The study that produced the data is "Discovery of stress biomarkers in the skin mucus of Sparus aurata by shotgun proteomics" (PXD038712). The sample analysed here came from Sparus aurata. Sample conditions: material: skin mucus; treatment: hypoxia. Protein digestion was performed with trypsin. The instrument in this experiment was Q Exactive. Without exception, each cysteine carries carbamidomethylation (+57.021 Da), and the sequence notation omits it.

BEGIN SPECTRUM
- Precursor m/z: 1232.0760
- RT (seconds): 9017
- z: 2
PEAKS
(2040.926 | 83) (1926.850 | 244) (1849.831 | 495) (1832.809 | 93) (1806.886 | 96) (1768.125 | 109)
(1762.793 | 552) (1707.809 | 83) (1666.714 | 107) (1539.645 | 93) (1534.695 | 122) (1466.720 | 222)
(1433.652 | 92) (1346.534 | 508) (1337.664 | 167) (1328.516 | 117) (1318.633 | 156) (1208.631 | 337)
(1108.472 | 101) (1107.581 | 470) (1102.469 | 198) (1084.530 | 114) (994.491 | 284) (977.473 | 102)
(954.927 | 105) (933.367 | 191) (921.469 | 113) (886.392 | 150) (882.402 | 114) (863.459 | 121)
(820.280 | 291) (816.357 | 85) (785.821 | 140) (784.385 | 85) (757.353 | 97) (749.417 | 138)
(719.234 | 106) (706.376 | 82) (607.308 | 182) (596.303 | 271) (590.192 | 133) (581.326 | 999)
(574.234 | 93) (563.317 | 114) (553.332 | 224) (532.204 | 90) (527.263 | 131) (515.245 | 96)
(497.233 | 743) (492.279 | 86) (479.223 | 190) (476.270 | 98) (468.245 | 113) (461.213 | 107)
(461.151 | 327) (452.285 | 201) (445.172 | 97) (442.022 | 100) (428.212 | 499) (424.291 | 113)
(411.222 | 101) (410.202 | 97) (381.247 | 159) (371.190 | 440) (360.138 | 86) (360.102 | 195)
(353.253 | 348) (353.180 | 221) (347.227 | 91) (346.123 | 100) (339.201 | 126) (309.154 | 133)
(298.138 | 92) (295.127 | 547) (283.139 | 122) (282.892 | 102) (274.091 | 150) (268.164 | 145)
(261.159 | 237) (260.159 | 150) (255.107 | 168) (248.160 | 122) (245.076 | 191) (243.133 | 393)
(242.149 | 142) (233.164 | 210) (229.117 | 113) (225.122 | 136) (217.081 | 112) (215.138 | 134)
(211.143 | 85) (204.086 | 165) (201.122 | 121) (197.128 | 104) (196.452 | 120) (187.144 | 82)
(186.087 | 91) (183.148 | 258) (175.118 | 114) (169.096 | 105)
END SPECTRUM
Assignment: LGPIAEPANM(ox)LTEETDEDLLFE
Posterior probability: 0.90
PTMs: oxidation on M10
Elemental formula: C107H167N23O41S
Calculated monoisotopic mass: 2462.1411 Da
Error: -1.5 ppm
Cleavages seen: 7 of 21
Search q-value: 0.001
Protein: V-type proton ATPase subunit D (ATP6V1D, A0A671UAG9)
Organism: Sparus aurata
Neutral mass: 2462.137 Da
Peak labels: {"295.127": "y2", "268.164": "b3", "381.247": "b4", "452.285": "b5", "581.326": "b6", "749.417": "b8", "863.459": "b9", "563.317": "b6-H2O", "353.253": "a4", "424.291": "a5", "553.332": "a6"}